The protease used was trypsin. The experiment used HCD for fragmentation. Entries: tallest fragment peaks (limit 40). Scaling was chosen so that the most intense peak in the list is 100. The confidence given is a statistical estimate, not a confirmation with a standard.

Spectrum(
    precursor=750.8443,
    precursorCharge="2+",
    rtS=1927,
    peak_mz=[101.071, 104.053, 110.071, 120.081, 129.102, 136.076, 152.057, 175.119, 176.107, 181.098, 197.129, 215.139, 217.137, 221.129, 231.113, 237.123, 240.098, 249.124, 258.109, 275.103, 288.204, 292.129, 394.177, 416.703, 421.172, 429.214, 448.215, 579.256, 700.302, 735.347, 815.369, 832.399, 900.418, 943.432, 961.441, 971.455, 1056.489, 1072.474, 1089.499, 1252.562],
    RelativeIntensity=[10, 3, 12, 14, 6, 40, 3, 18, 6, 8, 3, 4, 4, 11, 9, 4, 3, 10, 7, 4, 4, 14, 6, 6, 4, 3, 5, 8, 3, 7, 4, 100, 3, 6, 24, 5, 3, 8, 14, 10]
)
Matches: {"FTYQEPGVMSADR": 0.99}
Elemental formula: C65H97N17O22S
Calculated monoisotopic mass: 1499.6715 Da
Precursor mass error: +1.7 ppm
Share of listed intensity explained: 82%
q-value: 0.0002
Observed mass: 1499.674 Da
Stretches of unproven order: F1-T2, G7-V8, S10-D12
Peak identities: 175.119 is y1 | 448.215 is y4 | 579.256 is y5 | 735.347 is y7 | 832.399 is y8 | 416.703 is y8++ | 961.441 is y9 | 1089.499 is y10 | 1252.562 is y11 | 249.124 is b2 | 815.369 is y8-NH3 | 943.432 is y9-H2O | 1072.474 is y10-NH3 | 231.113 is b2-H2O | 394.177 is b3-H2O | 221.129 is a2 | 240.098 is int. QE-H2O | 258.109 is int. QE | 292.129 is int. YQ | 421.172 is int. YQE | 101.071 is Imm-Q | 104.053 is Imm-M | 120.081 is Imm-F | 136.076 is Imm-Y